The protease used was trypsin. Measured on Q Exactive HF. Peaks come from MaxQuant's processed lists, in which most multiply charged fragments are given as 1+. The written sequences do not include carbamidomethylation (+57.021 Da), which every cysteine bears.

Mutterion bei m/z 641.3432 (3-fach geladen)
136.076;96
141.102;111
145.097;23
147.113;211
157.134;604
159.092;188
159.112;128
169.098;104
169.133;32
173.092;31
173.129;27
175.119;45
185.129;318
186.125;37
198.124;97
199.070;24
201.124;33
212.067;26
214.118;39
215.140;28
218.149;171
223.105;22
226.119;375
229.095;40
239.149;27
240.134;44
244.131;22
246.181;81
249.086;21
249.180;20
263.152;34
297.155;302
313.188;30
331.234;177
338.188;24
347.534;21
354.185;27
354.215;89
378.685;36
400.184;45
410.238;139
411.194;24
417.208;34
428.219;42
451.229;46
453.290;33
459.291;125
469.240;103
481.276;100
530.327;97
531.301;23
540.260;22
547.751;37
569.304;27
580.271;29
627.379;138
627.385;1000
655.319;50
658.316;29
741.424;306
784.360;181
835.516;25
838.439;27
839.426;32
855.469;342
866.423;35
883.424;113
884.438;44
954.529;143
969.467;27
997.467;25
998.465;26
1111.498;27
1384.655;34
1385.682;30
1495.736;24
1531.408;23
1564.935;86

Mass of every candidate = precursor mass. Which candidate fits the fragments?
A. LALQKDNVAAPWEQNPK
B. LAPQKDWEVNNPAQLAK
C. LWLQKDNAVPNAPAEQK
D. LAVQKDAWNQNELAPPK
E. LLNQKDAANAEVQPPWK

Answer: B

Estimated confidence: 99%
Fragment ions:
ion	m/z
y1+	147.113
y2+	218.149
y3+	331.234
y4+	459.291
y5+	530.327
y6+	627.385
y7+	741.424
y8+	855.469
y9+	954.529
b2+	185.129
b4+	410.238
b7+	839.426
y2-NH3+	201.124
y8-NH3+	838.439
y13-NH3+	1495.736
a2+	157.134
int AP-CO	141.102
int AP	169.098
int VN-CO	186.125
int PQ-CO	198.124
int VN	214.118
int PQ	226.119
int NN	229.095
int KD	244.131
int APQ	297.155
int AQL	313.188
int PQK	354.215
int PQKD	469.240
int PAQLA	481.276
int PQKDW	655.319
int PQKDWE	784.360
immonium W	159.092